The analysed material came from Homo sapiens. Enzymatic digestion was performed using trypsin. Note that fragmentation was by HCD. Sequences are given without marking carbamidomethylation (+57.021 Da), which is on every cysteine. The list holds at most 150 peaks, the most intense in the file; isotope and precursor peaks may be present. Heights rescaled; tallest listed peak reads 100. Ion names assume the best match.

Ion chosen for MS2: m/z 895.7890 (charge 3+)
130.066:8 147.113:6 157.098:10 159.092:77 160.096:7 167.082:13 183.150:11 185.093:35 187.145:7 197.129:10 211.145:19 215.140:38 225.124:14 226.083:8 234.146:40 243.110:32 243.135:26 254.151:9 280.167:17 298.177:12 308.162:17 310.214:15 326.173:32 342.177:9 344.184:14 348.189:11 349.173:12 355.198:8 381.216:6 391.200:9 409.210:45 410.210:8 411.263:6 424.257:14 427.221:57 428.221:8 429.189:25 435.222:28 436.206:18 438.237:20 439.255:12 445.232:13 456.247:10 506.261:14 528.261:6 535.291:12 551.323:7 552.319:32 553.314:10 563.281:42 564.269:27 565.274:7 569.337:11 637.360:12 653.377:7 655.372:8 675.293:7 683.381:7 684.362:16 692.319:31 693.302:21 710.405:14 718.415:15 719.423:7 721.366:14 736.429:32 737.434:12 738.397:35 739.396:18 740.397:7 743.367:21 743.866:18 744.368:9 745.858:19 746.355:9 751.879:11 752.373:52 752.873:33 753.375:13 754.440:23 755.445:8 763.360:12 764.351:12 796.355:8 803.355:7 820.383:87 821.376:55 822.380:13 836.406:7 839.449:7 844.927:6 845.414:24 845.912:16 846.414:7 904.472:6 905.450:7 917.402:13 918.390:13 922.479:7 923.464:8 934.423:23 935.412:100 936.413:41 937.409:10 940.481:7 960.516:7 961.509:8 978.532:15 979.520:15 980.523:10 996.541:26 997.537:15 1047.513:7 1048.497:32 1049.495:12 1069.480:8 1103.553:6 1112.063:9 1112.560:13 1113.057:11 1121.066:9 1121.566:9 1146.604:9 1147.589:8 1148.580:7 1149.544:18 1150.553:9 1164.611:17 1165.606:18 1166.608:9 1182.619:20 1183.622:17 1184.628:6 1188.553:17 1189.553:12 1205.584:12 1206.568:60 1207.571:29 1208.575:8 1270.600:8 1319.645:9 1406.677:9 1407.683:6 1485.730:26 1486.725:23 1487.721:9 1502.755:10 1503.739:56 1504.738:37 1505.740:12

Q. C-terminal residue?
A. The residue is lysine (K).

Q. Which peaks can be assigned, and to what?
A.
mz,ion
147.11,y(1)
234.15,y(2)
348.19,y(3)
435.22,y(4)
506.26,y(5)
563.28,y(6)
692.32,y(7)
763.36,y(8)
820.38,y(9)
935.41,y(10)
1048.50,y(11)
1149.54,y(12)
1206.57,y(13)
1319.65,y(14)
1406.68,y(15)
1503.74,y(16)
752.37,y(16)^2
845.41,y(17)^2
1121.07,y(22)^2
243.14,b(2)
344.18,b(3)
445.23,b(4)
655.37,b(6)
754.44,b(7)
996.54,b(9)
1182.62,b(10)
675.29,y(7)-17
803.36,y(9)-17
917.40,y(10)-18
918.39,y(10)-17
1188.55,y(13)-18
1485.73,y(16)-18
743.37,y(16)-18^2
836.41,y(17)-18^2
1112.06,y(22)-18^2
225.12,b(2)-18
326.17,b(3)-18
427.22,b(4)-18
637.36,b(6)-18
736.43,b(7)-18
978.53,b(9)-18
979.52,b(9)-17
1164.61,b(10)-18
215.14,a(2)
157.10,int PS-28
167.08,int PS-18
183.15,int PL-28
185.09,int PS
211.15,int PL
243.11,int NQ
280.17,int PSL-18
298.18,int PSL
310.21,int PLV
342.18,int VNQ
355.20,int PSLG
411.26,int TPLV
424.26,int PLVN
429.19,int NQW
456.25,int PSLGT
528.26,int VNQW
552.32,int PLVNQ
738.40,int PLVNQW
159.09,immonium W
160.10,immonium W 13C
428.22,b(4)-18 13C
737.43,b(7)-18 13C
739.40,int PLVNQW 13C
740.40,int PLVNQW 13C2
743.87,y(16)-18^2 13C
744.37,y(16)-18^2 13C2
752.87,y(16)^2 13C
753.38,y(16)^2 13C2
755.45,b(7) 13C
845.91,y(17)^2 13C
846.41,y(17)^2 13C2
936.41,y(10) 13C
937.41,y(10) 13C2
980.52,b(9)-17 13C
997.54,b(9) 13C
1049.50,y(11) 13C
1112.56,y(22)-18^2 13C
1113.06,y(22)-18^2 13C2
1121.57,y(22)^2 13C
1150.55,y(12) 13C
1165.61,b(10)-18 13C
1166.61,b(10)-18 13C2
1183.62,b(10) 13C
1184.63,b(10) 13C2
1189.55,y(13)-18 13C
1207.57,y(13) 13C
1208.58,y(13) 13C2
1407.68,y(15) 13C
1486.73,y(16)-18 13C
1487.72,y(16)-18 13C2
1504.74,y(16) 13C
1505.74,y(16) 13C2

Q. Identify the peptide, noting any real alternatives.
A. ELTTPLVNQWPSLGTLN[Deamidated]GAEGASNSK, 0.98

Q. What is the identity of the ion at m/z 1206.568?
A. m/z 1206.568 corresponds to y(13), i.e. the last 13 residues (GTLNGAEGASNSK), charge 1+.

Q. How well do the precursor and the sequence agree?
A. Taking 895.7837 as the calculated m/z, the error equals +5.9 ppm.